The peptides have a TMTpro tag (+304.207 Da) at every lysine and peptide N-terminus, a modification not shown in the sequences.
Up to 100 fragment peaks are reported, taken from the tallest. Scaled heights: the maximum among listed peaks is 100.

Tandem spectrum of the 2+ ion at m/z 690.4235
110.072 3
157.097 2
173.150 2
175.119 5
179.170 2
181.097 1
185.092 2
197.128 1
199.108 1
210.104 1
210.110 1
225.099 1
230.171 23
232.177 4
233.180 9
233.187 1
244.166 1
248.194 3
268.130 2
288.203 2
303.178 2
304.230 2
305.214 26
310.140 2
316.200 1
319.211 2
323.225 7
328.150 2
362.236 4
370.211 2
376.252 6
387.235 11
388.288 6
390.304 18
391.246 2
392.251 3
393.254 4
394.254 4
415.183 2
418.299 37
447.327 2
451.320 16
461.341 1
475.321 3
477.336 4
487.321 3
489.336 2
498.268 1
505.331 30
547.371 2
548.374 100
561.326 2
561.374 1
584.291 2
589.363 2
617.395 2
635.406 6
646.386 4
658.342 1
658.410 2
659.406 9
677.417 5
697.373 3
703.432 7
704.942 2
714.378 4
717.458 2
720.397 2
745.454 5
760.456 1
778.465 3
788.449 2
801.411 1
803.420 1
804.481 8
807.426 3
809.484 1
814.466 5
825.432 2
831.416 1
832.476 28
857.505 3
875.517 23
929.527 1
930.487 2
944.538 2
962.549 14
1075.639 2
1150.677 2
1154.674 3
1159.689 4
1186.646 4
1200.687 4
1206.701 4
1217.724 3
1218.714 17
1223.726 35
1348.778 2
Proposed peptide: LSPTEPK - 0.99
Modified residues: only the fixed ones
Molecular formula: C50[13C]14H108N10[15N]4O18
Error: +0.5 ppm
Intensity explained: 58%
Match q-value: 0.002
Protein: Secretory carrier-associated membrane protein 3 (SCAMP3, O14828)
Residues: 75-81
Organism: Homo sapiens
Residues whose order the peaks leave open: none
Fragment assignments:
y1 +K 451.320
y2 +P 548.374
y3 +E 677.417
y4 +T 778.465
y5 +P 875.517
y6 +S 962.549
b1 +L 418.299
b2 +S 505.331
b4 +PT 703.432
b5 +E 832.476
b6 +P 929.527
y3-H2O 659.406
y4-H2O 760.456
y5-H2O 857.505
y6-H2O 944.538
b2-H2O 487.321
b5-H2O 814.466
a1 390.304
a2 477.336
a5 804.481
internal SP-CO 157.097
internal PT-H2O 181.097
internal SP 185.092
internal PT 199.108
internal PTE-H2O 310.140
internal PTE 328.150
internal SPTE 415.183
tag ion 305.214

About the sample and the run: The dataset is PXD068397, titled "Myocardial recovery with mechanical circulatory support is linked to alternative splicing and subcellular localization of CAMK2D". The sample under study is from Homo sapiens. Proteolysis: trypsin. Data were collected on Q Exactive HF-X. Peaks come from MaxQuant's processed lists, in which most multiply charged fragments are given as 1+.